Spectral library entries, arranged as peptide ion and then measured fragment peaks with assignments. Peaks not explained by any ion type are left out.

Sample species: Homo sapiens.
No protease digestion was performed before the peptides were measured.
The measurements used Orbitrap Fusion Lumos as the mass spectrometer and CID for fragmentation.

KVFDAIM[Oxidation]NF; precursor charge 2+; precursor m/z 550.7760
263.103:82 "y(2)-NH3"
280.129:326 "y(2)"
375.240:93 "b(3)"
427.164:864 "y(3)"
468.236:139 "b(8)²⁺"
561.304:154 "b(5)"
674.386:1000 "b(6)"
726.314:328 "y(6)"
821.421:824 "b(7)"
935.467:341 "b(8)"
Confidence: near certain, 99%

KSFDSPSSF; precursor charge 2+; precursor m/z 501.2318
166.086:334 "y(1)"
235.107:29 "y(2)-H2O"
253.118:208 "y(2)"
363.202:35 "b(3)"
409.688:136 "b(8)-H2O²⁺"
437.202:443 "y(4)"
478.229:318 "b(4)"
524.236:234 "y(5)"
547.250:45 "b(5)-H2O"
565.260:362 "b(5)"
639.260:40 "y(6)"
662.314:37 "b(6)"
731.338:65 "b(7)-H2O"
749.347:460 "b(7)"
818.365:134 "b(8)-H2O"
836.379:1000 "b(8)"
Confidence: near certain, 99%

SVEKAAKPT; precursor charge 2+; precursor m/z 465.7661
159.113:466 "a(2)"
187.107:232 "b(2)"
199.108:33 "y(2)-H2O"
217.118:1000 "y(2)"
226.155:37 "internal KP"
258.145:45 "b(5)²⁺"
271.176:49 "internal KAA"
308.194:47 "y(6)²⁺"
316.150:56 "b(3)"
345.213:117 "y(3)"
363.710:543 "y(7)-H2O²⁺"
372.716:243 "y(7)²⁺"
397.231:104 "b(8)-H2O²⁺"
399.273:127 "internal KAAK"
406.236:181 "b(8)²⁺"
416.250:170 "y(4)"
422.252:36 "y(8)²⁺"
444.244:110 "b(4)"
487.287:477 "y(5)"
497.270:55 "b(5)-H2O"
515.281:287 "b(5)"
568.306:32 "b(6)-H2O"
586.319:629 "b(6)"
615.381:341 "y(6)"
696.410:38 "b(7)-H2O"
714.413:854 "b(7)"
726.412:182 "y(7)-H2O"
744.425:569 "y(7)"
Confidence: near certain, 99%

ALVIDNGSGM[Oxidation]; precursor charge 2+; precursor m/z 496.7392
157.133:52 "a(2)"
185.128:66 "b(2)"
284.196:545 "b(3)"
367.127:314 "y(4)"
369.285:81 "a(4)"
397.280:731 "b(4)"
481.170:358 "y(5)"
512.308:255 "b(5)"
578.189:67 "y(6)-H2O"
579.171:354 "y(6)-NH3"
596.198:1000 "y(6)"
626.348:264 "b(6)"
691.272:115 "y(7)-H2O"
692.259:192 "y(7)-NH3"
709.281:529 "y(7)"
791.320:49 "y(8)-NH3"
Confidence: near certain, 99%